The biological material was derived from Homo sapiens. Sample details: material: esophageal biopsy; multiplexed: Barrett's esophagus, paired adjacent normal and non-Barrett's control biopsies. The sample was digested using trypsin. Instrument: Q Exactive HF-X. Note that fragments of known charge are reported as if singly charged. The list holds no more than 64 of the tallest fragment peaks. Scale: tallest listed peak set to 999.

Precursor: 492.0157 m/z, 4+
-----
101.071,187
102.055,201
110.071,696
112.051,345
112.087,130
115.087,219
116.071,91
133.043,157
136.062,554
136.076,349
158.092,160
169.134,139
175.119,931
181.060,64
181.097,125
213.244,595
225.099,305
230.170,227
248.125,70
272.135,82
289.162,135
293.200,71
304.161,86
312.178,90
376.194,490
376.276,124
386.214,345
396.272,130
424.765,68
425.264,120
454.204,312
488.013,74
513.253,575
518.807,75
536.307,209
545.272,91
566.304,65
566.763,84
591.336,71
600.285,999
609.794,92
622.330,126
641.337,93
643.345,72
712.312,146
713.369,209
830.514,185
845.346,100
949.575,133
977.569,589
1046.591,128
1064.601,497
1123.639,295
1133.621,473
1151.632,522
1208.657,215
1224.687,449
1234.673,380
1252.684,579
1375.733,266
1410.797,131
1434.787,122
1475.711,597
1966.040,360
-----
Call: [TMT6plex]-SK[TMT6plex]SSQ[Deamidated]SSTLSHSNR, 99%
Modified residues: a TMT 6/10/11-plex tag on the N-terminus, a TMT 6/10/11-plex tag on K2 and deamidation on Q5
Chemical formula: C74[13C]8H139N23[15N]2O30
Monoisotopic mass: 1964.0329 Da
Error: +0.4 ppm
Explained intensity: 57%
Cleavages seen: 10 of 13
From protein: Plakophilin-1 (PKP1, Q13835)
Residues: 54-67
Stretches of unproven order: S1-S4
Annotated peaks:
-----
101.071,187 <none>
102.055,201 <none>
110.071,696 <imm. H>
112.051,345 <none>
112.087,130 <imm. R-NH3>
115.087,219 <none>
116.071,91 <none>
133.043,157 <none>
136.062,554 <none>
136.076,349 <none>
158.092,160 <y1-NH3>
169.134,139 <none>
175.119,931 <y1>
181.060,64 <none>
181.097,125 <none>
213.244,595 <none>
225.099,305 <internal SH>
230.170,227 <tag ion>
248.125,70 <y4-H2O++>
272.135,82 <y2-NH3>
289.162,135 <y2>
293.200,71 <none>
304.161,86 <none>
312.178,90 <none>
376.194,490 <y3>
376.276,124 <none>
386.214,345 <none>
396.272,130 <none>
424.765,68 <b4++>
425.264,120 <none>
454.204,312 <none>
488.013,74 <none>
513.253,575 <y4>
518.807,75 <none>
536.307,209 <none>
545.272,91 <none>
566.304,65 <none>
566.763,84 <none>
591.336,71 <none>
600.285,999 <y5>
609.794,92 <none>
622.330,126 <none>
641.337,93 <none>
643.345,72 <none>
712.312,146 <none>
713.369,209 <y6>
830.514,185 <b4-H2O>
845.346,100 <none>
949.575,133 <a5>
977.569,589 <b5>
1046.591,128 <b6-H2O>
1064.601,497 <b6>
1123.639,295 <a7>
1133.621,473 <b7-H2O>
1151.632,522 <b7>
1208.657,215 <none>
1224.687,449 <a8>
1234.673,380 <b8-H2O>
1252.684,579 <b8>
1375.733,266 <none>
1410.797,131 <none>
1434.787,122 <b10-H2O>
1475.711,597 <none>
1966.040,360 <none>
-----